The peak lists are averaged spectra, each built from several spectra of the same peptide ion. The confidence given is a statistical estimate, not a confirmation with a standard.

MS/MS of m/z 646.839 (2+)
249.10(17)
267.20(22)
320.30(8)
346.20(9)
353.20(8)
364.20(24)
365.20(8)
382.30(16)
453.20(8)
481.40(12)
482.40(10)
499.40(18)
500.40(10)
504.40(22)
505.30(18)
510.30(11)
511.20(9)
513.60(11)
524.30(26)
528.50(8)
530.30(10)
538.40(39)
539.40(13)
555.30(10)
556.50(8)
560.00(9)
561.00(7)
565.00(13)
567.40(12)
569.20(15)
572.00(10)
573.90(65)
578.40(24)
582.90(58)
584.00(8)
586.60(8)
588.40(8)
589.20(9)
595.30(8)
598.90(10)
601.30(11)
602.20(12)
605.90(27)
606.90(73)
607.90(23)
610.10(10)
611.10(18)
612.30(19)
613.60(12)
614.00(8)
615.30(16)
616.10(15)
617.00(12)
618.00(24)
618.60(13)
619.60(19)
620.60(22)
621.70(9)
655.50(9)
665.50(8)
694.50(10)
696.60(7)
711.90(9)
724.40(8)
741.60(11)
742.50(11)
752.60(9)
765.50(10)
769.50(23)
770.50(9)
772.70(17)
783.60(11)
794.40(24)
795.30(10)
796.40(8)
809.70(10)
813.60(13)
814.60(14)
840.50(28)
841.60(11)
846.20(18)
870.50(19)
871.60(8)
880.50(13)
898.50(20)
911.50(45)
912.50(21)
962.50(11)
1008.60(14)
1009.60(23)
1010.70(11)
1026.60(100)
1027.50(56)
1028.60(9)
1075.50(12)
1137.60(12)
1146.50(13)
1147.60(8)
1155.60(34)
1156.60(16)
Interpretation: HEDAANRPALAK
Confidence: 99%
PTMs: none; Formula: C54H89N19O18; Calculated monoisotopic mass: 1291.6633 Da; Matched intensity: 43%; Cleavages seen: 10 of 11; Protein match: Heat shock protein 90 homolog (swo1, P41887)
Labelled peaks:
1026.60	y10
573.90	b11++
1027.50	y10 13C
911.50	y9
538.40	b10++
1155.60	y11
840.50	y8
524.30	b5
794.40	b7
364.20	b3-H2O
769.50	y7
1009.60	y10-NH3
267.20	b2
912.50	y9 13C
499.40	y5
249.10	b2-H2O
382.30	b3
1156.60	y11 13C
1008.60	y10-H2O
1146.50	b11
1137.60	y11-H2O
1075.50	b10
1010.70	y10-NH3 13C
962.50	b9
841.60	y8 13C
795.30	b7 13C
770.50	y7 13C
655.50	y6
453.20	b4
1147.60	b11 13C
365.20	b3-H2O 13C

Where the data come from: The sample was sourced from Schizosaccharomyces pombe. The peptide ions were fragmented by CID. Fragment m/z values are accurate only to about 0.5.